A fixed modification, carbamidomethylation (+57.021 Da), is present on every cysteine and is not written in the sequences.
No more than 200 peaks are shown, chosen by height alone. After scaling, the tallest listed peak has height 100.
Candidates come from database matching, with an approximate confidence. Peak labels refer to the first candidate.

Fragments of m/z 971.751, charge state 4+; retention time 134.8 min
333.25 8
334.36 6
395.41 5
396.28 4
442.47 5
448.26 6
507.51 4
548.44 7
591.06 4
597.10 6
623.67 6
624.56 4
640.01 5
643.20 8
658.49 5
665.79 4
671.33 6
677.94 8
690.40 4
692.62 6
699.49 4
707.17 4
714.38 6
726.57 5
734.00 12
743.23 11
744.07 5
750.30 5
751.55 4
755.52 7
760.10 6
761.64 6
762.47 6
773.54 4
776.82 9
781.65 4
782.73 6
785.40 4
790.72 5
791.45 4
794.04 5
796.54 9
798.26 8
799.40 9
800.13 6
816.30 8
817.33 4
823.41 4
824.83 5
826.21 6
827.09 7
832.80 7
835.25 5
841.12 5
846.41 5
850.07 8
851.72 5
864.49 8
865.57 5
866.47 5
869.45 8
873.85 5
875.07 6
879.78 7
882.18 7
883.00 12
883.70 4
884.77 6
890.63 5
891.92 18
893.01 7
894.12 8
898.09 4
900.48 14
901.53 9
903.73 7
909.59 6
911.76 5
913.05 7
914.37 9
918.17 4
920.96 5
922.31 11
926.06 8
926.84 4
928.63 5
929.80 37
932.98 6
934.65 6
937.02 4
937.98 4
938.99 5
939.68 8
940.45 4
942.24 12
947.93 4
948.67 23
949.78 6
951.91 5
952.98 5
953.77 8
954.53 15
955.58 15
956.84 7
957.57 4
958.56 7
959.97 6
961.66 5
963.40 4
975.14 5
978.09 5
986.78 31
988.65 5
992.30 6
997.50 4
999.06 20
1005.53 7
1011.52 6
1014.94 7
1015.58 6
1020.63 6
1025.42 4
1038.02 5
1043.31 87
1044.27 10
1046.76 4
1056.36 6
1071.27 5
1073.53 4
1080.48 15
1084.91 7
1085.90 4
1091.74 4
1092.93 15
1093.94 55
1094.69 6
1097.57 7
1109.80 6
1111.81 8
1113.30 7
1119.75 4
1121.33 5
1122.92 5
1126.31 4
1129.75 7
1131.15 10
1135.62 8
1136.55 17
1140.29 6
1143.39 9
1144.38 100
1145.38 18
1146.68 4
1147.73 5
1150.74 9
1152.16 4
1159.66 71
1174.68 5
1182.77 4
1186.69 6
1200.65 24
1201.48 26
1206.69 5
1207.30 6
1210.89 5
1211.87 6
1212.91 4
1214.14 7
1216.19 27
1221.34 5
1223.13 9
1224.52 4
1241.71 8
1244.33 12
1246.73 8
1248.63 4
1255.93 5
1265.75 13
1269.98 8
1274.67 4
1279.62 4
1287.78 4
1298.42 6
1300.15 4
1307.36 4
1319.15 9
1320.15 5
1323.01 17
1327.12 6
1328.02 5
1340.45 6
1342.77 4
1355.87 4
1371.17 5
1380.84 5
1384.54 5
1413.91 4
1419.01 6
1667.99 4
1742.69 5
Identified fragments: y4 548.44 | y10 1206.69 | y16++ 929.80 | y17++ 986.78 | y18++ 1043.31 | y19++ 1093.94 | y20++ 1144.38 | y21++ 1200.65 | b6 714.38 | b8 914.37 | b11 1241.71 | b13++ 743.23 | b14++ 799.40 | b15++ 850.07 | b16++ 900.48
Likeliest peptide: VTHFNDEATLLNEITTINPNEVVINDNISDNLK[+8.0142]R[+10.0083] (very likely)
Modifications: a heavy SILAC label on K33 and a heavy SILAC label on R34
Formula: C154[13C]12H269N41[15N]6O59
Cleavages seen: 11 of 33
Organism: Staphylococcus aureus
Precursor neutral mass: 3882.975 Da
Stretches of unproven order: V1-D6, E7-A8, T9-L11, N12-E13, P19-I24, N25-D30, N31-R34

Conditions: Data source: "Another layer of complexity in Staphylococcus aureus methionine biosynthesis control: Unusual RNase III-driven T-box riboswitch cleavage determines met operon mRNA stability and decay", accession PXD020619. In terms of species, the sample is from Staphylococcus aureus subsp. aureus str. Newman. Protein digestion was performed with trypsin. Frag. method: CID. Low-resolution MS/MS; allow 0.5 m/z on fragment masses.